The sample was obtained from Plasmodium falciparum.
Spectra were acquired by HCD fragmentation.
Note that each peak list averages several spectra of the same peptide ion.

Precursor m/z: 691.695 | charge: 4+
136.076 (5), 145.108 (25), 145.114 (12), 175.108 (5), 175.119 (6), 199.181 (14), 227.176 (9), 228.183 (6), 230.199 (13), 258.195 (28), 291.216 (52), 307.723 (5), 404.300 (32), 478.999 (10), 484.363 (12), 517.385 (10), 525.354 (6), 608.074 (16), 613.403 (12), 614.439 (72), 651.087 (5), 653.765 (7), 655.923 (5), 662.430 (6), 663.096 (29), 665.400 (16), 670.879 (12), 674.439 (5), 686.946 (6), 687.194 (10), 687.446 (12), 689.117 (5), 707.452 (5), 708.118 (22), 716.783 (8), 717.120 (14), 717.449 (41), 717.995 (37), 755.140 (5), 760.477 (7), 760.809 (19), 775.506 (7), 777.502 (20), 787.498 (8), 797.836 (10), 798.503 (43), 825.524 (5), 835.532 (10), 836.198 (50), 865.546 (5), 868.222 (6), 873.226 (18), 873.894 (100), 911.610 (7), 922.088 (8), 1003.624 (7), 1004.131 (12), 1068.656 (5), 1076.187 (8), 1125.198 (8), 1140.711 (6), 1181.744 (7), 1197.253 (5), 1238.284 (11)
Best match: (itraq4)-LILESLEK(itraq4)DK(itraq4)LK(itraq4)YPLLK(itraq4) (0.99)
Chemical formula: C117[13C]15H227N26[15N]5O31 | Calculated mass: 2762.7494 Da | Share of listed intensity explained: 66% | Protein: Cytoadherence-linked asexual protein 3.1 (CLAG3.1, O77310) | Organism: Plasmodium falciparum
Marked peaks:
136.076 5 Imm-Y
145.108 25 whole tag
145.114 12 unknown
175.108 5 unknown
175.119 6 unknown
199.181 14 IL-CO internal
227.176 9 IL internal
228.183 6 unknown
230.199 13 a1+
258.195 28 b1+
291.216 52 y1+
307.723 5 y4++
404.300 32 y2+
478.999 10 y8+++
484.363 12 b3+
517.385 10 y3+
525.354 6 y6++
608.074 16 y10+++
613.403 12 b4+
614.439 72 y4+
651.087 5 y11+++
653.765 7 unknown
655.923 5 unknown
662.430 6 unknown
663.096 29 b12+++
665.400 16 b9++
670.879 12 unknown
674.439 5 unknown
686.946 6 unknown
687.194 10 precursor-H2O++++
687.446 12 precursor-NH3++++
689.117 5 unknown
707.452 5 unknown
708.118 22 unknown
716.783 8 unknown
717.120 14 unknown
717.449 41 b13+++
717.995 37 y8++
755.140 5 unknown
760.477 7 y5-NH3+
760.809 19 y14+++
775.506 7 y9++
777.502 20 y5+
787.498 8 b15+++
797.836 10 unknown
798.503 43 y15+++
825.524 5 unknown
835.532 10 unknown
836.198 50 y16+++
865.546 5 unknown
868.222 6 unknown
873.226 18 unknown
873.894 100 unknown
911.610 7 y10++
922.088 8 unknown
1003.624 7 unknown
1004.131 12 unknown
1068.656 5 unknown
1076.187 8 y13++
1125.198 8 unknown
1140.711 6 y14++
1181.744 7 unknown
1197.253 5 y15++
1238.284 11 unknown